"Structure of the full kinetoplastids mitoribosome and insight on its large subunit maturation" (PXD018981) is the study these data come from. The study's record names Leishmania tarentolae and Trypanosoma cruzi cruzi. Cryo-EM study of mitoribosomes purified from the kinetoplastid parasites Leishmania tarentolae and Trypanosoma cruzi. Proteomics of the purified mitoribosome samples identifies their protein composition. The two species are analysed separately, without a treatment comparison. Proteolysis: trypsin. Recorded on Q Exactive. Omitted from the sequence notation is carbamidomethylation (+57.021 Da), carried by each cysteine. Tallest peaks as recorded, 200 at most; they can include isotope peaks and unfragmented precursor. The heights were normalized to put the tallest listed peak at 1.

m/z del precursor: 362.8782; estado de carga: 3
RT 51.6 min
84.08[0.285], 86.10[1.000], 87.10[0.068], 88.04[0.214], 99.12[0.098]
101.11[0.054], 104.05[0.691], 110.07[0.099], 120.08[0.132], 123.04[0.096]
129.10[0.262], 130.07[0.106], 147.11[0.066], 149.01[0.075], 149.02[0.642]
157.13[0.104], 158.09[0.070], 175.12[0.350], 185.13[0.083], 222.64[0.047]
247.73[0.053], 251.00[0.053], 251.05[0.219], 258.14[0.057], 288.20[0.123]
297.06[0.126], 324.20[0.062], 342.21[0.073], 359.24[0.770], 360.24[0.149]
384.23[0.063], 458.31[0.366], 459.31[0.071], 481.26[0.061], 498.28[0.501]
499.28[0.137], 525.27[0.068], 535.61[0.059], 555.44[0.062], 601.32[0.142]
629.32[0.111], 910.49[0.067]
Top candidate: IRNNMVALR (confident)
Mods: none
Chemical formula: C45H83N17O12S
Cleavages seen: 6 of 8
From protein: Uncharacterized protein (LtaPh_3427800, A0A640KTJ7)
Stretches of unproven order: I1-N3
Peak identities: 86.10 Imm-L/I, 87.10 Imm-L/I 13C, 104.05 Imm-M, 157.13 int AL-CO, 158.09 y1-NH3, 175.12 y1, 185.13 int AL, 288.20 y2, 342.21 y3-NH3, 359.24 y3, 360.24 y3 13C, 384.23 b3, 458.31 y4, 459.31 y4 13C, 481.26 b4-NH3, 498.28 b4, 499.28 b4 13C, 601.32 a5, 629.32 b5